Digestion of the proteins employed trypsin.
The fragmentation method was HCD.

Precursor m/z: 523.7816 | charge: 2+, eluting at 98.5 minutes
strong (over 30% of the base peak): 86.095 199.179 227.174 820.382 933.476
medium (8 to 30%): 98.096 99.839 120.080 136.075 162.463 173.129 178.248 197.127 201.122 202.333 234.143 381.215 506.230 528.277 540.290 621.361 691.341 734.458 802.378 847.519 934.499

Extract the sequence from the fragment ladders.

Charge 2+ and m/z 523.7816 put the neutral mass of the precursor at 1045.549 Da.

In the y series, reading runs from the C-terminus and begins at water plus a proton (19.018):
y2 234.143: +215.125 = a gap that could be K + S
y3 381.215: +147.072 = F
y4 528.277: +147.062 = F
y5 691.341: +163.064 = Y
y6 820.382: +129.041 = E
y7 933.476: +113.094 = L/I
Difference between MH+ and the last y ion: 113.08 = L/I

Reading, N- to C-terminus: LLEYFF[215.125 Da] (unresolved stretches are given as masses). L = Leu or Ile.

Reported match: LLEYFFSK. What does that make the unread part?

- SK: calculated 215.127, observed 215.125
Its calculated mass is 1045.548 Da, and the precursor gives 1045.549.

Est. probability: 0.99
Peak labels:
  86.095 imm L/I
  120.080 imm F
  136.075 imm Y
  199.179 a2
  227.174 b2
  234.143 y2
  381.215 y3
  528.277 y4
  691.341 y5
  802.378 y6-H2O
  820.382 y6
  933.476 y7